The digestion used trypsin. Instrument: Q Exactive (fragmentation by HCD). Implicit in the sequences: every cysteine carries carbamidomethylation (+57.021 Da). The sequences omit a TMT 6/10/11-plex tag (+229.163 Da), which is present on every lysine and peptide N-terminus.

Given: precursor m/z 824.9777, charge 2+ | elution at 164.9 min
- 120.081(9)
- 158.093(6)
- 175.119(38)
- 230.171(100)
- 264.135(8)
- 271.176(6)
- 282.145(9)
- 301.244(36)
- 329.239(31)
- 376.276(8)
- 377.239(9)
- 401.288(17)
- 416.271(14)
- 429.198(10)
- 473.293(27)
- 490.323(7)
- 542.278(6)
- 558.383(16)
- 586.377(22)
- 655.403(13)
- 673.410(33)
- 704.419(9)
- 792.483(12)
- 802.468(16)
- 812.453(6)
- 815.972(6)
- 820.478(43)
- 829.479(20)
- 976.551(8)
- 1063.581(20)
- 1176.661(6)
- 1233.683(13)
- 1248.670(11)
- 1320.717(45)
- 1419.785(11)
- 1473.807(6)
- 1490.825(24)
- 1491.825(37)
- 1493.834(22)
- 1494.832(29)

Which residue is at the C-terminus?
Arginine, symbol R.

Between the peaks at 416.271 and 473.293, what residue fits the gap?
The residue matching the gap of 57.022 is glycine (G), residue mass 57.021.

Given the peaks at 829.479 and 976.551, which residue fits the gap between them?
The gap is 147.072, which matches phenylalanine (F), residue mass 147.068.

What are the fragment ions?
cleaved tag 230.171, y12+ 1320.717, b6+ 820.478, y1+ 175.119, a1+ 301.244, b5+ 673.410, b1+ 329.239, b3+ 473.293, b4+ 586.377, y7+ 829.479, y9+ 1063.581, y3+ 401.288, b6-H2O+ 802.468, a4+ 558.383, b2+ 416.271, y11+ 1233.683, b5-H2O+ 655.403, a6+ 792.483, b10+ 1248.670, int PTTE 429.198, Imm-F 120.081, y8+ 976.551, y2-NH3+ 271.176, prec-H2O++ 815.972, y7-NH3+ 812.453, y10+ 1176.661, y1-NH3+ 158.093

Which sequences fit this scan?
VSGISFPTTELLR
Confidence in the match: firm, 99%

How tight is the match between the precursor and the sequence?
A theoretical m/z of 824.9772 puts the error at +0.6 ppm.

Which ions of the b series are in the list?
b1, b2, b3, b4, b5, b6 and b10.

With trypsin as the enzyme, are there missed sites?
No.